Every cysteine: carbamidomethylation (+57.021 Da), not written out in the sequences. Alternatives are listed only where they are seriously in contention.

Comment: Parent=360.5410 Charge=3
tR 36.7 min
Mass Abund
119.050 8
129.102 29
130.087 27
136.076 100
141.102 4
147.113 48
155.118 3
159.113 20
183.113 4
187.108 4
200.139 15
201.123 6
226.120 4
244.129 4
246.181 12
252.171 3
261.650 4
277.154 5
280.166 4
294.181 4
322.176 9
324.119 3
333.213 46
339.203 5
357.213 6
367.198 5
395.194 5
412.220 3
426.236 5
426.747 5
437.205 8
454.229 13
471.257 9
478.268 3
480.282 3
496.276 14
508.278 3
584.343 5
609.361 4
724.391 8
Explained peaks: 147.11 (y1 +K); 246.18 (y2 +V); 333.21 (y3 +S); 496.28 (y4 +Y); 609.36 (y5 +L); 724.39 (y6 +D); 426.75 (y7^2 +K); 471.26 (b4); 584.34 (b5 +L); 129.10 (y1-H2O); 130.09 (y1-NH3); 478.27 (y4-H2O); 339.20 (b3-NH3); 454.23 (b4-NH3); 200.14 (a2); 159.11 (int. SV-CO); 187.11 (int. SV); 244.13 (int. KD); 277.15 (int. LY); 357.21 (int. IKD); 136.08 (Imm-Y)
Likeliest peptide: NIKDLYSVK
Assignment confidence: near certain, 99%
Modifications: none | Elemental formula: C49H82N12O15 | Intensity explained: 81% | Cleavages seen: 7 of 8 | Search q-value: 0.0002 | Protein's organism: Clostridioides difficile | Stretches of unproven order: N1-I2

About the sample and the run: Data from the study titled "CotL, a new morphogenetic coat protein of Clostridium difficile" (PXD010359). Biological source: Clostridioides difficile 630. Conditions of this sample: strain: 630; material: spores; extract: total spore proteins, urea 8 M. The digesting enzyme was trypsin. Spectra were acquired by HCD fragmentation; the instrument was Q Exactive HF.